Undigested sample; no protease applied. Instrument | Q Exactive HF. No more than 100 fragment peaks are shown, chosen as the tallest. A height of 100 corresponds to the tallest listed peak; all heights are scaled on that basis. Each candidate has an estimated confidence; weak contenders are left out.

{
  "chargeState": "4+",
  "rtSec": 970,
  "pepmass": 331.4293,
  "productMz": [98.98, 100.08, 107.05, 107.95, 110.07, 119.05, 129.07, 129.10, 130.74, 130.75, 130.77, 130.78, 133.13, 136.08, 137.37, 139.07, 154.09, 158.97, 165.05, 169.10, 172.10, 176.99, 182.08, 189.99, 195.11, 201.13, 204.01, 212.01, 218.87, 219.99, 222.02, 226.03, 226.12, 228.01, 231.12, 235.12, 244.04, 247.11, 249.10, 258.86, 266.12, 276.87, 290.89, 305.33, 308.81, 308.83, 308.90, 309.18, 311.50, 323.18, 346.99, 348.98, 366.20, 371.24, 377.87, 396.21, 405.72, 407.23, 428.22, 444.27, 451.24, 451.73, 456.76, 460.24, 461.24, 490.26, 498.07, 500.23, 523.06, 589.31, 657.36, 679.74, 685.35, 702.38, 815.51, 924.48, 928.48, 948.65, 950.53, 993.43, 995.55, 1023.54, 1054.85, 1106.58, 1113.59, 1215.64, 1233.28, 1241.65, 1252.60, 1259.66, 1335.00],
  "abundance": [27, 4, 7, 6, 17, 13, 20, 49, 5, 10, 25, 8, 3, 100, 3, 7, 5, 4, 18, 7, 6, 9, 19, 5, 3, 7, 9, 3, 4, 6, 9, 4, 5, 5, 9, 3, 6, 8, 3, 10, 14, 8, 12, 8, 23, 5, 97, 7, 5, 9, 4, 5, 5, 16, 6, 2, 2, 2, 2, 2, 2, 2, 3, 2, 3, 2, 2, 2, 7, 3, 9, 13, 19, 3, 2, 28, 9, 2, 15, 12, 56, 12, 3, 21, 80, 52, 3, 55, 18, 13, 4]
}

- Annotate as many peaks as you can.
  182.08 (y1); 323.18 (b3); 451.24 (b4); 226.12 (b4^2); 685.35 (b6); 407.23 (b7^2); 456.76 (b8^2); 428.22 (y7-17^2); 169.10 (b2-17); 995.55 (b9-18); 657.36 (a6); 500.23 (HQPH internal); 110.07 (immonium H); 136.08 (immonium Y)

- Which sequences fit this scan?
  GKHQPHKVTQY (99%)

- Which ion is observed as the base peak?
  m/z 136.08 is assigned as immonium Y, that is, the immonium ion of tyrosine.

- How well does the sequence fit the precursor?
  Compared with the calculated m/z (331.4296), the error amounts to -0.8 ppm.